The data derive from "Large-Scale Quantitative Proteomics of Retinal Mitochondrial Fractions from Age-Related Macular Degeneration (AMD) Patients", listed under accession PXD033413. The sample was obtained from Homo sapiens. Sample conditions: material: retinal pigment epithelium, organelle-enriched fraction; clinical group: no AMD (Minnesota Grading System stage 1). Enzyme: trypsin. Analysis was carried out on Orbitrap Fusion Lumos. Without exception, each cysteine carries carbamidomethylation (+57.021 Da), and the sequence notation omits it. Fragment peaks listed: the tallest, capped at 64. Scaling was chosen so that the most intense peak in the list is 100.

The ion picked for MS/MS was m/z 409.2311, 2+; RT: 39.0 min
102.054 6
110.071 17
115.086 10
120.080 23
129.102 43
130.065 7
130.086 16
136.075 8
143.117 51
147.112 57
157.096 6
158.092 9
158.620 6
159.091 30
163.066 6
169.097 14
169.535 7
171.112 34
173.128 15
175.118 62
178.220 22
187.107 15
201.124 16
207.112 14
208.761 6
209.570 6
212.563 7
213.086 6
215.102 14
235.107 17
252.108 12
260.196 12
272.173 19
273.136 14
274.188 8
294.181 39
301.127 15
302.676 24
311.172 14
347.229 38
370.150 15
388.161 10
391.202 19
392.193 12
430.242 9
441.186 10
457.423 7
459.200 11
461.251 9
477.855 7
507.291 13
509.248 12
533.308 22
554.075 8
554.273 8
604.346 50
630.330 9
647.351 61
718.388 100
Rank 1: VANWSIK (prob. 99%)
Modified residues: none | Elemental formula: C38H60N10O10 | Precursor mass error: -2.1 ppm | Intensity explained: 45% | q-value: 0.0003 | From protein: Retinal-specific phospholipid-transporting ATPase ABCA4 (ABCA4, P78363)
Peak identities: 129.102 [y_1-H2O], 130.086 [y_1-NH3], 143.117 [a_2], 147.112 [y_1], 159.091 [imm W], 171.112 [b_2], 260.196 [y_2], 347.229 [y_3], 370.150 [int(NWS-H2O)], 388.161 [int(NWS)], 459.200 [int(ANWS)], 533.308 [y_4], 630.330 [y_5-NH3], 647.351 [y_5], 718.388 [y_6]